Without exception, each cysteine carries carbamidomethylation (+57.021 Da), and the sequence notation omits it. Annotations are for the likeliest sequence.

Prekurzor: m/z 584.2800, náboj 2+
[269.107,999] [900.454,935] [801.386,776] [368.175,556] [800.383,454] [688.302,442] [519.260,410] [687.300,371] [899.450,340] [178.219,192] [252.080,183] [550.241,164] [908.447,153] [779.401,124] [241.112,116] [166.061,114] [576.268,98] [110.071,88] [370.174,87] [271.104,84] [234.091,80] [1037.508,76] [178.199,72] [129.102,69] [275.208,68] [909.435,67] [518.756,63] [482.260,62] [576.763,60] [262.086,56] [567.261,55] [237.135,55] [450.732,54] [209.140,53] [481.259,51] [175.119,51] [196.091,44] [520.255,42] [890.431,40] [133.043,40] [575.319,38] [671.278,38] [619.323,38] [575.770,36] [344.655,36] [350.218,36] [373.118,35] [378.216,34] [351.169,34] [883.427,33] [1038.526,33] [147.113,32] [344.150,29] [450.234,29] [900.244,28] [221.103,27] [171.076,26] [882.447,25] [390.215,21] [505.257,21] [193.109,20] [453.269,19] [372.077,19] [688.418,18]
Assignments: imm. H = 110.07, imm. C(cam) = 133.04, y1 = 175.12, a2 = 241.11, b2 = 269.11, y5^2+ = 344.15, int. HVL = 350.22, b3 = 368.18, y7^2+ = 450.23, b4 = 481.26, y8^2+ = 518.76, y4 = 550.24, parent-NH3^2+ = 575.77, y5 = 687.30, y6 = 800.38, y7 = 899.45
Best candidate: MHVLHCQSR
Chance of being right: 0.99
Could also be: none in contention
Calculated mass: 1166.5437 Da; Share of listed intensity explained: 40%; Bonds covered: 6 of 8; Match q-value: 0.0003; Neutral mass: 1166.545 Da; Order not shown by the fragments: C6-S8

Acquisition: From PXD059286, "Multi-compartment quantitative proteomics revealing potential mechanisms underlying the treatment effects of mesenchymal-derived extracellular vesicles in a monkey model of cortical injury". Sample from Macaca mulatta. Experimental condition: material: depleted plasma; health: cortical injury of primary motor cortex; time: 14 days after injury (before second infusion). The peptides result from digestion with trypsin. MS2 spectra: HCD, acquired on Orbitrap Fusion Lumos.